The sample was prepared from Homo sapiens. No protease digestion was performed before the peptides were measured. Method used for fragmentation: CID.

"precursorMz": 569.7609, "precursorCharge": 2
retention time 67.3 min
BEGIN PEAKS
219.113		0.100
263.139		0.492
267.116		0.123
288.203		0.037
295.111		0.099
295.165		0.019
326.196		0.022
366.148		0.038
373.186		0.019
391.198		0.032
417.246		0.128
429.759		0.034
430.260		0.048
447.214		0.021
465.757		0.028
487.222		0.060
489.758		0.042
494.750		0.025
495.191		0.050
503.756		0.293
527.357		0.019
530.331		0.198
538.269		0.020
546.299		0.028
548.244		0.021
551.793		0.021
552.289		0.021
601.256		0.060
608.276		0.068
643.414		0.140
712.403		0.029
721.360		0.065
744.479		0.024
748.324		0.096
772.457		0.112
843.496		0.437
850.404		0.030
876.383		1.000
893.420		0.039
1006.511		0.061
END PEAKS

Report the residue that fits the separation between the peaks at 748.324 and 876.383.
Delta = 128.059; match: glutamine (Q) (residue mass 128.059).

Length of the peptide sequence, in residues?
The peptide is 9 residues long.

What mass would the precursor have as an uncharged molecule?
1137.507 Da, the result of (m/z minus 1.00728) times 2.

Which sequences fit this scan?
#1 NFHAMFQPF	secure, 99%

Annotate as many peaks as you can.
876.383 = b7 | 263.139 = y2 | 748.324 = b6 | 601.256 = b5 | 487.222 = b8++ | 366.148 = b6-NH3++ | 391.198 = y3 | 538.269 = y4 | 373.186 = y3-H2O

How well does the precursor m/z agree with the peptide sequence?
The calculated value is m/z 569.7606, and the resulting error is +0.6 ppm.

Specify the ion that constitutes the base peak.
Peak at m/z 876.383, assigned b7: the first 7 residues (NFHAMFQ), charge 1+.